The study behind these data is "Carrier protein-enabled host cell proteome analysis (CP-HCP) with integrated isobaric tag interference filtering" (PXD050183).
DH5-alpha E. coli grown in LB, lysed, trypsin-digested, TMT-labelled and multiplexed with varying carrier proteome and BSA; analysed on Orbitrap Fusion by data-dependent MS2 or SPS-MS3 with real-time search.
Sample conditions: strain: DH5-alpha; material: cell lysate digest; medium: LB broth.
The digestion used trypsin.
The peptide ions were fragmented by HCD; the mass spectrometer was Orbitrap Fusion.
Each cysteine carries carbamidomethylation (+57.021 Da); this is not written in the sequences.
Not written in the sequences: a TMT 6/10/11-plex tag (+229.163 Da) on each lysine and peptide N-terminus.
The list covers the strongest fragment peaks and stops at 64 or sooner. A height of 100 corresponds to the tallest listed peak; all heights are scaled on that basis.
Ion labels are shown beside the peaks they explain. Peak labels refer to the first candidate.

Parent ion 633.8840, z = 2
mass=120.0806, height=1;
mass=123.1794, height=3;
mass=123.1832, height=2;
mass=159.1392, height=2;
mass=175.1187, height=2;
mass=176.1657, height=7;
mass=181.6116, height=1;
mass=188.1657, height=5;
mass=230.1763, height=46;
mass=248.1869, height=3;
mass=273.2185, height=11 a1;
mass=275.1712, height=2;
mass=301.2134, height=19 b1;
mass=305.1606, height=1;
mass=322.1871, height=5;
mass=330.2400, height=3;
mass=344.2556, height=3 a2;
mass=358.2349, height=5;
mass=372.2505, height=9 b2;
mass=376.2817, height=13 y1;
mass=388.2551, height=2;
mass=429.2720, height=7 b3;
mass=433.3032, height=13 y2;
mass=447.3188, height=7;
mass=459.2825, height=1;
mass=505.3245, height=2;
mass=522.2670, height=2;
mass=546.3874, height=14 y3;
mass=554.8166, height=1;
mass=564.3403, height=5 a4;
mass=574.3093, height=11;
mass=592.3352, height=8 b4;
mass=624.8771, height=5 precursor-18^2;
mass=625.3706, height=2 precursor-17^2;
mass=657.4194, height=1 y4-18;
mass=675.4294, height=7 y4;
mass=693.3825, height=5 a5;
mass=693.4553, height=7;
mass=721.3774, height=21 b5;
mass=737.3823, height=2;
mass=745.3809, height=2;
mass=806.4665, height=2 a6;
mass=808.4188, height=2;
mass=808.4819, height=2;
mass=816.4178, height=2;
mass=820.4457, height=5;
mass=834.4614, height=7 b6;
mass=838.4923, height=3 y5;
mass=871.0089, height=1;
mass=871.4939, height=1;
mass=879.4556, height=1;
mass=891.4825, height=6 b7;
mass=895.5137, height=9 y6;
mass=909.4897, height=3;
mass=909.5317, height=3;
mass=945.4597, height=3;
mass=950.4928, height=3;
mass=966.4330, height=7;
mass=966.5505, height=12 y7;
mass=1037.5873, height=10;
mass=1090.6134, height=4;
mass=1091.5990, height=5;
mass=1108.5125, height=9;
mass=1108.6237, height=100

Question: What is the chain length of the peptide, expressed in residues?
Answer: Residues: 8.

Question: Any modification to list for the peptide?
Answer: No, there is none to report.

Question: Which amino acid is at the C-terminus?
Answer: K = lysine.

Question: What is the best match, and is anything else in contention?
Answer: AAGYELGK (prob. 99%)

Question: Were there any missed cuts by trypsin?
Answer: None were missed.

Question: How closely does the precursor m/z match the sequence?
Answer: Calculated m/z 633.8765 implies an error of +11.8 ppm.